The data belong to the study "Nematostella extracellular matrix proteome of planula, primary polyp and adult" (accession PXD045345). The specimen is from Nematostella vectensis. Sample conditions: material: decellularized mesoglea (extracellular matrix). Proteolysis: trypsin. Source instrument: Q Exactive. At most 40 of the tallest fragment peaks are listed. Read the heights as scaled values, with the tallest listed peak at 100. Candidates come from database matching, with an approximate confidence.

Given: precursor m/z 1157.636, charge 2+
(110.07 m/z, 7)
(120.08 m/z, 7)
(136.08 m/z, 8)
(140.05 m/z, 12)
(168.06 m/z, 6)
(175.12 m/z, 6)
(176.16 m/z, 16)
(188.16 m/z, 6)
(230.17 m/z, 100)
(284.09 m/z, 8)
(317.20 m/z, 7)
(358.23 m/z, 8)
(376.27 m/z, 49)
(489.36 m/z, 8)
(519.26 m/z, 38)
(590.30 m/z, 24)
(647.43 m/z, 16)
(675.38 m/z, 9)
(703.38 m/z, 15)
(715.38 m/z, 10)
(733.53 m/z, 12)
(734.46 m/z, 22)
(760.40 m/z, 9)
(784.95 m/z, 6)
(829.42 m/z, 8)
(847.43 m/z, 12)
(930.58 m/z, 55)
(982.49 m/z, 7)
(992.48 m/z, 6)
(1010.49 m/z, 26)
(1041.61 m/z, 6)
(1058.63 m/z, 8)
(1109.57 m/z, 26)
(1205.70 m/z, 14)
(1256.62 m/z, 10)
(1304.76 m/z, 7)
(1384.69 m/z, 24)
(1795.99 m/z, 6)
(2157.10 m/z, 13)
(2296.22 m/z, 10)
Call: (tmt)-SSDALGSYVFQPVSGTIK(tmt)
Confidence: 99%
PTMs: a TMT 6/10/11-plex tag on the N-terminus and a TMT 6/10/11-plex tag on K18 | Calculated mass: 2313.2622 Da | Explained intensity: 80% | Bond coverage: 14 of 17 | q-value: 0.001 | From protein: Alanine--tRNA ligase (NEMVEDRAFT_v1g189992, A7SHU9) | Residues: 489-506 | Organism: Nematostella vectensis | Observed mass: 2313.257 Da
Explained peaks:
| m/z | ion |
|---|---|
| 120.08 | immonium F |
| 136.08 | immonium Y |
| 230.17 | whole tag |
| 317.20 | b1 |
| 376.27 | y1 |
| 489.36 | y2 |
| 519.26 | b3 |
| 590.30 | b4 |
| 647.43 | y4 |
| 675.38 | a5 |
| 703.38 | b5 |
| 734.46 | y5 |
| 760.40 | b6 |
| 829.42 | b7-H2O |
| 847.43 | b7 |
| 930.58 | y7 |
| 992.48 | b8-H2O |
| 1010.49 | b8 |
| 1041.61 | y8-NH3 |
| 1058.63 | y8 |
| 1109.57 | b9 |
| 1205.70 | y9 |
| 1256.62 | b10 |
| 1304.76 | y10 |
| 1384.69 | b11 |
| 1795.99 | y15 |